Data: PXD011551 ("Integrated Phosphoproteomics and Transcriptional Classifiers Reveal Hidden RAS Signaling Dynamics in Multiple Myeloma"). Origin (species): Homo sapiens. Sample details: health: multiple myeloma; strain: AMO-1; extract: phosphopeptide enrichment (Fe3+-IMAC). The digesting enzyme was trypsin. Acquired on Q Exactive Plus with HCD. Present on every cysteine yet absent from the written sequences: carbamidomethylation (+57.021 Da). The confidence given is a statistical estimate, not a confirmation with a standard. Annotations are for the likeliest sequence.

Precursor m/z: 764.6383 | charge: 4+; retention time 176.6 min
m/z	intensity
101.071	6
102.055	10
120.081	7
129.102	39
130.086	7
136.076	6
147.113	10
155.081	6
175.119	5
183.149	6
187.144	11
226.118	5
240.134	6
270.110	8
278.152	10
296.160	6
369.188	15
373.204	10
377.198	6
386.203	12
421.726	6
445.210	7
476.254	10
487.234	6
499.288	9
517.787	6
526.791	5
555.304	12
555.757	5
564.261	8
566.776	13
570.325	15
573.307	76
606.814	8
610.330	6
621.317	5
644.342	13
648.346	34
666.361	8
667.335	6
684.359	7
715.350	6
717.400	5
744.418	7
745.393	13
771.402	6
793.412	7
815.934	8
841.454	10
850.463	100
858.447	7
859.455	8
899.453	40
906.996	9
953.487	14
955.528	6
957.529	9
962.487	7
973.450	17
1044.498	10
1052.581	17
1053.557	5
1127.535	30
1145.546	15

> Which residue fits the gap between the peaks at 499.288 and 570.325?
The gap comes to 71.037. The residue that fits is alanine (A), residue mass 71.037.

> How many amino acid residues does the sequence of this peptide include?
Peptide length = 28 residues.

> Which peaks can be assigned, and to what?
147.113 [y1 +K], 278.152 [y2 +M], 476.254 [y4 +PT], 573.307 [y5 +P], 644.342 [y6 +A], 745.393 [y7 +T], 373.204 [y7++], 955.528 [y9 +PL], 1052.581 [y10 +P], 526.791 [y10++], 793.412 [y14++], 899.453 [y16++ +PD], 386.203 [b3 +KQE], 499.288 [b4 +L], 570.325 [b5 +A], 684.359 [b6 +N], 771.402 [b7 +S], 973.450 [b9 +SD], 487.234 [b9++], 1044.498 [b10 +A], 1145.546 [b11 +T], 129.102 [y1-H2O], 130.086 [y1-NH3], 841.454 [y8-NH3], 517.787 [y10-H2O++], 744.418 [y14-H3PO4++], 850.463 [y16-H3PO4++], 906.996 [y17-H3PO4++], 957.529 [y18-H3PO4++], 240.134 [b2-NH3], 120.081 [b2-H2O++], 666.361 [b6-H2O], 667.335 [b6-NH3], 377.198 [b7-H2O++], 1127.535 [b11-H2O], 953.487 [b18-H3PO4++], 296.160 [int PPT], 369.188 [int PDR], 101.071 [immonium Q], 102.055 [immonium E]

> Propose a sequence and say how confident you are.
KQELANSSDATLPDRPLS(ph)PPLTAPPTMK 99%

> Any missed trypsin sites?
It contains 1, located after K1.

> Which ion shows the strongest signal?
The ion at m/z 850.463 is y16-H3PO4++, corresponding to the last 16 residues (PDRPLSPPLTAPPTMK), charge 2+ after loss of phosphoric acid.